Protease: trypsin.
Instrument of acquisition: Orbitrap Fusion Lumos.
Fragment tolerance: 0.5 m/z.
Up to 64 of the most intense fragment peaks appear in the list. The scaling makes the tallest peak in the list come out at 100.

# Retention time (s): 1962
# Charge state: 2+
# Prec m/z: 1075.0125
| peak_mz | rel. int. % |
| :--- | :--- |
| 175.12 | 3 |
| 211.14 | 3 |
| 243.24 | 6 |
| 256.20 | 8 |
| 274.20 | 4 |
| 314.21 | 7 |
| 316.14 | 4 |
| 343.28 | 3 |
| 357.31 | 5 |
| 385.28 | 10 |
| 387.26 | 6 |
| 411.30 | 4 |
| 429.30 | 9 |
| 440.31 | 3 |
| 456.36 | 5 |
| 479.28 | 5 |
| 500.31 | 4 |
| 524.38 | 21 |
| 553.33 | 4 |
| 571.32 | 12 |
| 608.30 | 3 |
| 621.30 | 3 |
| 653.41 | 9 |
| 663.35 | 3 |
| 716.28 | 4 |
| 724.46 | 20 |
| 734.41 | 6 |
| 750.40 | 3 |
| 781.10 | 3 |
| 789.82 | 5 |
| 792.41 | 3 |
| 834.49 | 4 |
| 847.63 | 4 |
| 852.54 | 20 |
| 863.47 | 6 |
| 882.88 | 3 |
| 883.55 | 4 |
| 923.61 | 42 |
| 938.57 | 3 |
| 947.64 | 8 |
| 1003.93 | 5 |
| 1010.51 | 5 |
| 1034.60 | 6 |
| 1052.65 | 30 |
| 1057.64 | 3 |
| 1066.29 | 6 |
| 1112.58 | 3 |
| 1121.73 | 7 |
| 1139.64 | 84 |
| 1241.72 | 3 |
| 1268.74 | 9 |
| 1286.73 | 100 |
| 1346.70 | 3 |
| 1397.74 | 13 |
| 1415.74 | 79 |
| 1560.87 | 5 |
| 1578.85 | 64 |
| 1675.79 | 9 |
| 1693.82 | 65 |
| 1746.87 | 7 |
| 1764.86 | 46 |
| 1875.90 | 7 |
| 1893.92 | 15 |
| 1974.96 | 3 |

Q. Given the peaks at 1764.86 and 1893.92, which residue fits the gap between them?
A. The spacing comes out at 129.06. That corresponds to glutamate (E), residue mass 129.04.

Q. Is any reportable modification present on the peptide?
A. None.

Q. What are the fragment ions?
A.
y1 +R 175.12
y2 +V 274.20
y3 +I 387.26
y4 +H 524.38
y5 +E 653.41
y6 +A 724.46
y7 +Q 852.54
y8 +A 923.61
y9 +E 1052.65
y10 +S 1139.64
y11 +F 1286.73
y12 +E 1415.74
y13 +Y 1578.85
y14 +D 1693.82
y14++ 847.63
y15 +A 1764.86
y15++ 882.88
y16 +E 1893.92
y16++ 947.64
y17++ +L 1003.93
b3 +AAL 256.20
b4 +E 385.28
b5 +A 456.36
b6 +D 571.32
b7 +Y 734.41
b8 +E 863.47
b9 +F 1010.51
b18 1974.96
y7-H2O 834.49
y9-H2O 1034.60
y10-H2O 1121.73
y11-H2O 1268.74
y12-H2O 1397.74
y13-H2O 1560.87
y14-H2O 1675.79
y15-H2O 1746.87
b6-H2O 553.33
b7-H2O 716.28
a4 357.31
p-H2O++ 1066.29

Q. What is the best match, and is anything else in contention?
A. AALEADYEFSEAQAEHIVR
Certainty: 99%